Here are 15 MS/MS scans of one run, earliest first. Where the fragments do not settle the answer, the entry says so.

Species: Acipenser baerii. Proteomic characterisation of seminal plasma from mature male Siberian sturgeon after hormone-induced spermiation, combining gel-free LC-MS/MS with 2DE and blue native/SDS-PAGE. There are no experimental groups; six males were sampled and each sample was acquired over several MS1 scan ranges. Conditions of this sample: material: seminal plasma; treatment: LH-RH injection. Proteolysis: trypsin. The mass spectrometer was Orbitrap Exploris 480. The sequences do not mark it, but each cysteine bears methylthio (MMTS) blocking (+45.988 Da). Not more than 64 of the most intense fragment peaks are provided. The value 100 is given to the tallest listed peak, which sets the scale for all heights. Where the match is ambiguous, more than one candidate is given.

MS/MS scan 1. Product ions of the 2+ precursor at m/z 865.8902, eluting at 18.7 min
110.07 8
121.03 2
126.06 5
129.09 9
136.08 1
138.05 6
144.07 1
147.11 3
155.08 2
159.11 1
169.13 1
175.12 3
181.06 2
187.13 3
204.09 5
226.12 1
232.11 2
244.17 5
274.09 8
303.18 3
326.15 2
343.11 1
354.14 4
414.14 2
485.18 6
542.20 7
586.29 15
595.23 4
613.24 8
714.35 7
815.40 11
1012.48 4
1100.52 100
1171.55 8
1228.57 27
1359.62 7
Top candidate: GAAGNMGAPGMTGAPGEAGR with an M+1 precursor [70%]; GAAGN(deam)MGAPGMTGAPGEAGR [20%]
The 1 Da shift has two readings: isotope or deamidation.
Fragment annotation (top candidate):
175.12 → y1
303.18 → y3
586.29 → y6
714.35 → y8
815.40 → y9
1100.52 → y12
1171.55 → y13
1228.57 → y14
1359.62 → y15
354.14 → b5-NH3
485.18 → b6-NH3
542.20 → b7-NH3
613.24 → b8-NH3
155.08 → int PG
226.12 → int GAP

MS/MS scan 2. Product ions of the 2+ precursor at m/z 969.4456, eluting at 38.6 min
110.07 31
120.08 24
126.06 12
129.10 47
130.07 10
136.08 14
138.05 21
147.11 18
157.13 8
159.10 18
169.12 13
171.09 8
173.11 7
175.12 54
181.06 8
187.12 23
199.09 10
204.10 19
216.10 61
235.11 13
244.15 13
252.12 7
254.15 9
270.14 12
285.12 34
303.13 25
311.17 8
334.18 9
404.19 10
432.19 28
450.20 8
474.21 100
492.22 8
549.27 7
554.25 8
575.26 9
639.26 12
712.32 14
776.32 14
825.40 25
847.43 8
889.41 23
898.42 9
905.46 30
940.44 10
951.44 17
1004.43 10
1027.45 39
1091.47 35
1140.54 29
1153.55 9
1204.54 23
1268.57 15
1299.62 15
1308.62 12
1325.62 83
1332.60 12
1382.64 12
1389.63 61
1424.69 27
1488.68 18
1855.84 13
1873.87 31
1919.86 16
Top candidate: SQSFVGQISDLHM(ox)W(ox)DR [75%]
Fragment annotation:
175.12 → y1
492.22 → y3
639.26 → y4
776.32 → y5
889.41 → y6
1004.43 → y7
1091.47 → y8
1204.54 → y9
1332.60 → y10
1389.63 → y11
1488.68 → y12
216.10 → b2
303.13 → b3
450.20 → b4
549.27 → b5
847.43 → b8
1299.62 → b12
474.21 → y3-H2O
575.26 → y4-CH4SO
712.32 → y5-CH4SO
825.40 → y6-CH4SO
1140.54 → y9-CH4SO
1325.62 → y11-CH4SO
1424.69 → y12-CH4SO
285.12 → b3-H2O
432.19 → b4-H2O
235.11 → int SF
334.18 → int SFV
110.07 → H immonium
120.08 → F immonium

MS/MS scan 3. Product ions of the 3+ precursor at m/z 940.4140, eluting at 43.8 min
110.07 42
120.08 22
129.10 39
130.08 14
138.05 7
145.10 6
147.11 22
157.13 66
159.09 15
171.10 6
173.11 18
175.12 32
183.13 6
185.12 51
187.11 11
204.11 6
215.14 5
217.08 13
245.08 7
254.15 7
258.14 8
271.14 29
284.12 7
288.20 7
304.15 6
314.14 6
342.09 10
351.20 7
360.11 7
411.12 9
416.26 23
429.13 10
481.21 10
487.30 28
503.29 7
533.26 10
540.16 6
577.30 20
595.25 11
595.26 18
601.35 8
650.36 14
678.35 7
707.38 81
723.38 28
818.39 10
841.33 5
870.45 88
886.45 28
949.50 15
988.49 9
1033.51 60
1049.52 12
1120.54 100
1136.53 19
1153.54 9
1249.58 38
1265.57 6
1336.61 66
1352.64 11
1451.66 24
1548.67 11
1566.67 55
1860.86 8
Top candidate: ATIGGDDSKCLENDSESYYGYSGALR with an M+2 precursor [85%]
Mods: only the fixed ones
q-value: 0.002
Residues whose order the peaks leave open: A1-D14, G20-Y21, G23-A24
Fragment annotation:
175.12 → y1
288.20 → y2
416.26 → y4
503.29 → y5
723.38 → y7
886.45 → y8
1049.52 → y9
1136.53 → y10
1265.57 → y11
1352.64 → y12
841.33 → b16^2+
145.10 → a2

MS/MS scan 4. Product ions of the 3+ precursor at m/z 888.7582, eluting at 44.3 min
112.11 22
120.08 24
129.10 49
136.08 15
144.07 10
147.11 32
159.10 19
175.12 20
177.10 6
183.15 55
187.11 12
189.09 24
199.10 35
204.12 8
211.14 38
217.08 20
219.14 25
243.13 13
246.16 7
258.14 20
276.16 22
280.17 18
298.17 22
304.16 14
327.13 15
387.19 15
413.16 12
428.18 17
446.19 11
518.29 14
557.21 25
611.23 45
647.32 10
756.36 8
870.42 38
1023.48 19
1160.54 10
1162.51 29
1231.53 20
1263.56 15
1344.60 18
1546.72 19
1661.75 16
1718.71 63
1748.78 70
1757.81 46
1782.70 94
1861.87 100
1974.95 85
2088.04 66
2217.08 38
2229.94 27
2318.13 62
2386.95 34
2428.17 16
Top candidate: DTQTELLLSDEEEQREVEIEEK with an M+2 precursor [99%]
Mods: none
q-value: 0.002
Residues whose order the peaks leave open: D1-T2, E11-V17, I19-E20
Fragment annotation:
147.11 → y1
276.16 → y2
518.29 → y4
647.32 → y5
1546.72 → y12
1661.75 → y13
1748.78 → y14
1861.87 → y15
1974.95 → y16
2088.04 → y17
2217.08 → y18
2318.13 → y19
217.08 → b2
446.19 → b4
258.14 → y2-H2O
387.19 → y3-H2O
2428.17 → y20-H2O
327.13 → b3-H2O
428.18 → b4-H2O
189.09 → a2
243.13 → int EL

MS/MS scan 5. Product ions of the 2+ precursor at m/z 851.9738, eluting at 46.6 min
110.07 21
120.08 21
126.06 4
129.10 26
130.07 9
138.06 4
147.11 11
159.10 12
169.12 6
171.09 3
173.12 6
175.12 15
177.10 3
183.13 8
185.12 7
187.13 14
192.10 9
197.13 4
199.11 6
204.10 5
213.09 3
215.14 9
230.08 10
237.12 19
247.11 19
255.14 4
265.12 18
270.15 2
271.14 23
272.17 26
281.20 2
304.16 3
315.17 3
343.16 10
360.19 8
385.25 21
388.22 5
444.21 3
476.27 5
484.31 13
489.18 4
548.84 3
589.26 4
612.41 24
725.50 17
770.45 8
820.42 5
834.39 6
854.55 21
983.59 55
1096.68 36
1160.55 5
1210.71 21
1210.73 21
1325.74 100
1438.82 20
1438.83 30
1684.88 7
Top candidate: YTLN(deam)NIEEIKVIPR [90%]; YTLNN(deam)IEEIKVIPR [5%]
Positional isomers that this scan does not fully resolve.
Mods: deamidation on N4
Precursor error: +1.7 ppm
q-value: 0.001
Residues whose order the peaks leave open: K10-V11
Fragment annotation (top candidate):
175.12 → y1
272.17 → y2
385.25 → y3
612.41 → y5
725.50 → y6
854.55 → y7
983.59 → y8
1096.68 → y9
548.84 → y9^2+
1210.71 → y10
1325.74 → y11
1438.82 → y12
770.45 → y13^2+
265.12 → b2
255.14 → y2-NH3
247.11 → b2-H2O
360.19 → b3-H2O
589.26 → b5-H2O
237.12 → a2
230.08 → int N(deam)N
343.16 → int LN(deam)N
444.21 → int TLN(deam)N

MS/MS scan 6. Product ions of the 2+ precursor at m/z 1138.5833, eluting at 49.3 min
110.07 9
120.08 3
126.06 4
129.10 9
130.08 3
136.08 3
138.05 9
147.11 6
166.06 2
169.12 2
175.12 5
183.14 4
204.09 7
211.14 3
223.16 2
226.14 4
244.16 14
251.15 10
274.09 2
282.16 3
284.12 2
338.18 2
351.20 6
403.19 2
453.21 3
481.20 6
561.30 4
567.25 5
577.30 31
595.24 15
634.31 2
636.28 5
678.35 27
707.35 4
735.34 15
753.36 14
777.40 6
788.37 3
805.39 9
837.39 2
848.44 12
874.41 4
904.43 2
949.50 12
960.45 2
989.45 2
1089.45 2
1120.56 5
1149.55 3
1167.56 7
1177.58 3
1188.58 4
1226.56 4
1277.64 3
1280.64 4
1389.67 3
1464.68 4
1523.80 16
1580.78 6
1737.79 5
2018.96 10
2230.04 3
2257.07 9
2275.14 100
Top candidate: LHSDNSVPQTFYTTTNLIPK [99%]
Mods: none
Precursor error: +1.6 ppm
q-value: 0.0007
Termini: one end was not made by the enzyme
Residues whose order the peaks leave open: L1-H2, S6-V7, P8-F11, T13-L17
Fragment annotation:
147.11 → y1
244.16 → y2
1523.80 → y13
251.15 → b2
338.18 → b3
453.21 → b4
567.25 → b5
753.36 → b7
1226.56 → b11
1389.67 → b12
960.45 → b17^2+
129.10 → y1-H2O
636.28 → b6-H2O
735.34 → b7-H2O
223.16 → a2
110.07 → H immonium
120.08 → F immonium
136.08 → Y immonium

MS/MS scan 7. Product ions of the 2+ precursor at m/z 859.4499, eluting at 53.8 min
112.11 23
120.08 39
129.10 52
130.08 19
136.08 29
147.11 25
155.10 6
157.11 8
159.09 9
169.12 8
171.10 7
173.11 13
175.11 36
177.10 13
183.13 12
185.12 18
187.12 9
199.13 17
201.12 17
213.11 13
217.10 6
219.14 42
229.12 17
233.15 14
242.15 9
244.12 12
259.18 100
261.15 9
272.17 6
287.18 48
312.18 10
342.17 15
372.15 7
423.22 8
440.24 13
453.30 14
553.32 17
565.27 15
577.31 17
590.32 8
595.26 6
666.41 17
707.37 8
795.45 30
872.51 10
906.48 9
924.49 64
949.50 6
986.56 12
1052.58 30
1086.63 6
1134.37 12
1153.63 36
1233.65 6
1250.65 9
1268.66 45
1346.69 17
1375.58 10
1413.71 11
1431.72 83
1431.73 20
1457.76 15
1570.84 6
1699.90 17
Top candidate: (+26)-FLYDTKEEILQHR [85%]
Mods: an acetaldehyde adduct on the N-terminus
Precursor error: +1.0 ppm
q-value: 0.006
Residues whose order the peaks leave open: F1-L2, H12-R13
Fragment annotation:
312.18 → y2
440.24 → y3
553.32 → y4
666.41 → y5
795.45 → y6
924.49 → y7
1052.58 → y8
1153.63 → y9
577.31 → y9^2+
1268.66 → y10
1431.72 → y11
287.18 → b2
565.27 → b4
906.48 → y7-H2O
1250.65 → y10-H2O
1413.71 → y11-H2O
259.18 → a2
242.15 → int LQ
120.08 → F immonium
136.08 → Y immonium

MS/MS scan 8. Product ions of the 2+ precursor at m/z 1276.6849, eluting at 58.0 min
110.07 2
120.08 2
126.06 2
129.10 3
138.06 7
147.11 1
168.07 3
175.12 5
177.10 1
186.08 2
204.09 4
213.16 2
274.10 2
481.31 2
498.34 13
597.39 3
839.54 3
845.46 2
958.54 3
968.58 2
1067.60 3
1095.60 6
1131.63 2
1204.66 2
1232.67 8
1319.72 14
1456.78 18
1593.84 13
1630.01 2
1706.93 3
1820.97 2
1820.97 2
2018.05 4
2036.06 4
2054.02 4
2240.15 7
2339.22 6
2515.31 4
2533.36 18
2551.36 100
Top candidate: VLVGFSQNLHHSTYEELVPLIR with an M+1 precursor [99%]
Mods: none
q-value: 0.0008
Residues whose order the peaks leave open: V1-L2, G4-F5, S6-Q7, S12-T13, E16-V18, P19-I21
Fragment annotation:
175.12 → y1
498.34 → y4
839.54 → y7
968.58 → y8
1131.63 → y9
1319.72 → y11
1456.78 → y12
1593.84 → y13
1706.93 → y14
1820.97 → y15
2036.06 → y17
2240.15 → y19
2339.22 → y20
213.16 → b2
845.46 → b8
958.54 → b9
1095.60 → b10
2054.02 → b18
481.31 → y4-NH3
2018.05 → y17-H2O
1067.60 → a10
2551.36 → parent
110.07 → H immonium
120.08 → F immonium

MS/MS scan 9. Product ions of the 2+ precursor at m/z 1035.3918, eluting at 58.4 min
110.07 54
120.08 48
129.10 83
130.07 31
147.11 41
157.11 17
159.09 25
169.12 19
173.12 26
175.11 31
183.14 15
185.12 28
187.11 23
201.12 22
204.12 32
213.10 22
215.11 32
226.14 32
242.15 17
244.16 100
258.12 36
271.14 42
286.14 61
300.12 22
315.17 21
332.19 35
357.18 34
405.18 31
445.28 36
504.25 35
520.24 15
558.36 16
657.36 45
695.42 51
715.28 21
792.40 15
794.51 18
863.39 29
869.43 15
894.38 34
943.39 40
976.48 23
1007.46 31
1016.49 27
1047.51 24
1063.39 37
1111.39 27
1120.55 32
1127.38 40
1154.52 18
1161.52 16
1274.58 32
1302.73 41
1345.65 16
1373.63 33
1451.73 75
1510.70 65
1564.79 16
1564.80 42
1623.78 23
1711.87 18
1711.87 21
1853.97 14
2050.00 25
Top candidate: SPDMFHLDPDMCDM(ox)EPK [50%]; SPDMFHLDPDM(ox)CDMEPK [20%]
Positional isomers that this scan does not fully resolve.
Fragment annotation (top candidate):
147.11 → y1
520.24 → y4
1127.38 → y9
300.12 → b3
715.28 → b6
943.39 → b8
1063.39 → y9-CH4SO
110.07 → H immonium
120.08 → F immonium

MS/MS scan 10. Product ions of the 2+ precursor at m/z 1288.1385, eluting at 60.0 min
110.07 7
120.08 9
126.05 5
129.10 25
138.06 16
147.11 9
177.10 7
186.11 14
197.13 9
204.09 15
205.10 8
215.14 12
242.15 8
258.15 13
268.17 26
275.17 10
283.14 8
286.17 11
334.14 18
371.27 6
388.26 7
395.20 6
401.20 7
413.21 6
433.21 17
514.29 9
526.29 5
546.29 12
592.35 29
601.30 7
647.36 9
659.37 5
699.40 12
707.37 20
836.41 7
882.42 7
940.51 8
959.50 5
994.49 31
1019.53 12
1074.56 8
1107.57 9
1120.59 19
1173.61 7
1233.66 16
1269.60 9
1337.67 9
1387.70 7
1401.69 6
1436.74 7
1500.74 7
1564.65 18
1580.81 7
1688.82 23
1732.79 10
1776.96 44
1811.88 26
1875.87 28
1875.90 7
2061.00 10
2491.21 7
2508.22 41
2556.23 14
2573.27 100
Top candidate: ITALDGKPYDVM(ox)FIGTEN(deam)GFLQK with an M+1 precursor [90%]
Mods: oxidation on M12 and deamidation on N18
Residues whose order the peaks leave open: I1-T2, A3-D5, G6-K7, P8-D10, M12-F13, G15-T16, G19-F20
Fragment annotation:
147.11 → y1
275.17 → y2
388.26 → y3
592.35 → y5
707.37 → y6
836.41 → y7
994.49 → y9
1107.57 → y10
1401.69 → y12
1500.74 → y13
1875.87 → y16
2061.00 → y18
215.14 → b2
514.29 → b5
699.40 → b7
1074.56 → b10
1173.61 → b11
1580.81 → b14
129.10 → y1-H2O
258.15 → y2-NH3
1337.67 → y12-CH4SO
1436.74 → y13-CH4SO
1811.88 → y16-CH4SO
197.13 → b2-H2O
268.17 → b3-H2O
401.20 → int TALD
433.21 → int N(deam)GFL
120.08 → F immonium

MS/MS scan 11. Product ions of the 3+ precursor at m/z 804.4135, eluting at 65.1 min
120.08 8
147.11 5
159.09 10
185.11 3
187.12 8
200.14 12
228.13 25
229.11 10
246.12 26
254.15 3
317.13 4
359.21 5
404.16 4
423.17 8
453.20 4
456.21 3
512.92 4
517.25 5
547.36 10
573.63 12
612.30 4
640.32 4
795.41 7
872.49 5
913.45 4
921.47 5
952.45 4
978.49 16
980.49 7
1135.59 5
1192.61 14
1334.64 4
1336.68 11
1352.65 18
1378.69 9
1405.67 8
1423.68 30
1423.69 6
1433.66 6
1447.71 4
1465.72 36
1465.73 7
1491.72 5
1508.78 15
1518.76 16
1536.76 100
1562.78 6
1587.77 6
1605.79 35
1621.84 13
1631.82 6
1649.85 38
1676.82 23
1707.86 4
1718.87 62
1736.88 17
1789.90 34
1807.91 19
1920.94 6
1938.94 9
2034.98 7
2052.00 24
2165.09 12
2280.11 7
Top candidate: LPSVQDRPVSQEEALSAMNLNL [90%]
Mods: none
Precursor error: +1.0 ppm
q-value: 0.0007
Termini: one end was not made by the enzyme
Residues whose order the peaks leave open: L1-D6, R7-P8, V9-E12, N19-N21
Fragment annotation:
1518.76 → y14
640.32 → b6
1336.68 → b12
1465.73 → b13
1536.76 → b14
1649.85 → b15
1736.88 → b16
1807.91 → b17
1938.94 → b18
2280.11 → b21
228.13 → y2-H2O
1447.71 → b13-H2O
1631.82 → b15-H2O
1718.87 → b16-H2O
1789.90 → b17-H2O
1920.94 → b18-H2O
2034.98 → b19-H2O
1508.78 → a14
317.13 → int AMN
404.16 → int SAMN

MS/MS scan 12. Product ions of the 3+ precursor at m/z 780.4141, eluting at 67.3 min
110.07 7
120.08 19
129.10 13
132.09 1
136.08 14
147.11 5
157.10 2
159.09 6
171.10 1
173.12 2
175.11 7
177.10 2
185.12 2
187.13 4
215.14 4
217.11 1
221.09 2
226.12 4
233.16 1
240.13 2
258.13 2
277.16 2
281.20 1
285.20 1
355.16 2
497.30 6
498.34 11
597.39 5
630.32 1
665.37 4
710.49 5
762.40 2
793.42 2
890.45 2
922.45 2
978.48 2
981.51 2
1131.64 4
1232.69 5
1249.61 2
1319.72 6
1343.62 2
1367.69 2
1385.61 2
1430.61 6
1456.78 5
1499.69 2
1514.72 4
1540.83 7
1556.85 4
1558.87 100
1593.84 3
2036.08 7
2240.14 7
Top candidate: VGFSQNLHHSTYEELVPLIR [90%]
Mods: none
Precursor error: +5.8 ppm
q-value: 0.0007
Termini: one end was not made by the enzyme
Residues whose order the peaks leave open: G2-F3, S4-L7, Y12-E14, L15-V16, P17-R20
Fragment annotation:
498.34 → y4
710.49 → y6
1131.64 → y9
1232.69 → y10
1319.72 → y11
1456.78 → y12
1593.84 → y13
2036.08 → y17
2240.14 → y19
110.07 → H immonium
120.08 → F immonium
136.08 → Y immonium

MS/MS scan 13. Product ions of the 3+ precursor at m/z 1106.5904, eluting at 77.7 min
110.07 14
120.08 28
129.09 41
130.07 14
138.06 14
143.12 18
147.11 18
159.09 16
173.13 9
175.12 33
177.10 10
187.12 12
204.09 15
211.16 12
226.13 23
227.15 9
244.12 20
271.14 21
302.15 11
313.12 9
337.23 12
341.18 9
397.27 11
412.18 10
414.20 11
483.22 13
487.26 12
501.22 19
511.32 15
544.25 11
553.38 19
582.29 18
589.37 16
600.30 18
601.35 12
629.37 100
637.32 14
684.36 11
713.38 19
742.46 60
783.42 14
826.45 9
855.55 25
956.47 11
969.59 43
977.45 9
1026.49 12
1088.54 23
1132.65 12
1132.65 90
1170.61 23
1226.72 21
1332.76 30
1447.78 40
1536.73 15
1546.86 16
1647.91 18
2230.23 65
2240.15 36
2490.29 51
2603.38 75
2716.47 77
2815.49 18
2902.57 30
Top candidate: AVDQSVILMEPDKELTVDTVYNLLPTQKR with an M+2 precursor [99%]
Mods: none
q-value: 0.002
Residues whose order the peaks leave open: A1-Q4, M9-E10, P11-L15, T19-V20, P25-K28
Fragment annotation:
175.12 → y1
629.37 → y5
742.46 → y6
855.55 → y7
969.59 → y8
1132.65 → y9
1332.76 → y11
1447.78 → y12
1546.86 → y13
1647.91 → y14
2230.23 → y19
2490.29 → y21
2603.38 → y22
2716.47 → y23
2815.49 → y24
2902.57 → y25
414.20 → b4
501.22 → b5
600.30 → b6
713.38 → b7
826.45 → b8
483.22 → b5-H2O
582.29 → b6-H2O
143.12 → a2
341.18 → int PDK
487.26 → int ILME
684.36 → int PDKELT

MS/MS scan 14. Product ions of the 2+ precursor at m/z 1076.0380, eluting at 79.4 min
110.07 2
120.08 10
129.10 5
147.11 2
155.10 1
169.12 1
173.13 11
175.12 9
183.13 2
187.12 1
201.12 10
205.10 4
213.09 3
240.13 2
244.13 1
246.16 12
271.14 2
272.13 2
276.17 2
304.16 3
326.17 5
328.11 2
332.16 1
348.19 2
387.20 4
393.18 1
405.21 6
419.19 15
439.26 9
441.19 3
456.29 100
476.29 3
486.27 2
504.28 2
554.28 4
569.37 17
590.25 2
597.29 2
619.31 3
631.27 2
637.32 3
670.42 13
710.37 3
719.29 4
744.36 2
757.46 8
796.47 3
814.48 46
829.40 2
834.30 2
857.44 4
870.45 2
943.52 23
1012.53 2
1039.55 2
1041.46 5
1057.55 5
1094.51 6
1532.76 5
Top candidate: TVFGVDPDLICEGSTIPIAR with an M+2 precursor [99%]
Mods: only the fixed ones
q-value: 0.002
Residues whose order the peaks leave open: T1-V2, P7-I10, P17-I18
Fragment annotation:
175.12 → y1
246.16 → y2
456.29 → y4
569.37 → y5
670.42 → y6
757.46 → y7
814.48 → y8
943.52 → y9
201.12 → b2
348.19 → b3
405.21 → b4
504.28 → b5
619.31 → b6
1057.55 → b10
796.47 → y8-H2O
387.20 → b4-H2O
486.27 → b5-H2O
1039.55 → b10-H2O
173.13 → a2
476.29 → a5
205.10 → int FG
304.16 → int VFG
326.17 → int PDL
328.11 → int DPD
419.19 → int FGVD
439.26 → int PDLI
120.08 → F immonium

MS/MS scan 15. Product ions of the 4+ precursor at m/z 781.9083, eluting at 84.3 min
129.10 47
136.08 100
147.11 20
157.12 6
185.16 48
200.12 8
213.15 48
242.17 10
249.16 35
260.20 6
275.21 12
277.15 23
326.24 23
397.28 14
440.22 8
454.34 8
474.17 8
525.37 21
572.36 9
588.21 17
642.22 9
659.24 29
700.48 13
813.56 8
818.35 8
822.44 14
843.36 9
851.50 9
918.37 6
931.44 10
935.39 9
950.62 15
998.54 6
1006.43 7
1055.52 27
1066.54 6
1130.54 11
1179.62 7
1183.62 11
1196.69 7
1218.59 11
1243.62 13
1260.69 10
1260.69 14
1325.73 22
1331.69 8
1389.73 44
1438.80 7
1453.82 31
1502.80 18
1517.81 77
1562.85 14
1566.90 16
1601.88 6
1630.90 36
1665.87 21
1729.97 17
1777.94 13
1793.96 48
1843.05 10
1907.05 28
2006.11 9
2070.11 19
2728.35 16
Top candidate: LVLAPDNM(ox)NAYLYLGAEYM(ox)HIIQALKK [65%]; LVLAP(ox)DNMNAYLYLGAEYM(ox)HIIQALKK [5%]
Positional isomers that this scan does not fully resolve.
Fragment annotation (top candidate):
147.11 → y1
275.21 → y2
700.48 → y6
813.56 → y7
950.62 → y8
1517.81 → y13
1630.90 → y14
1793.96 → y15
1907.05 → y16
2070.11 → y17
2728.35 → y23
326.24 → b3
397.28 → b4
1055.52 → b10
1218.59 → b11
1331.69 → b12
1453.82 → y13-CH4SO
1566.90 → y14-CH4SO
1729.97 → y15-CH4SO
1843.05 → y16-CH4SO
2006.11 → y17-CH4SO
249.16 → int YL-CO
277.15 → int YL
440.22 → int YLY
474.17 → int PDNM(ox)
659.24 → int PDNM(ox)NA
136.08 → Y immonium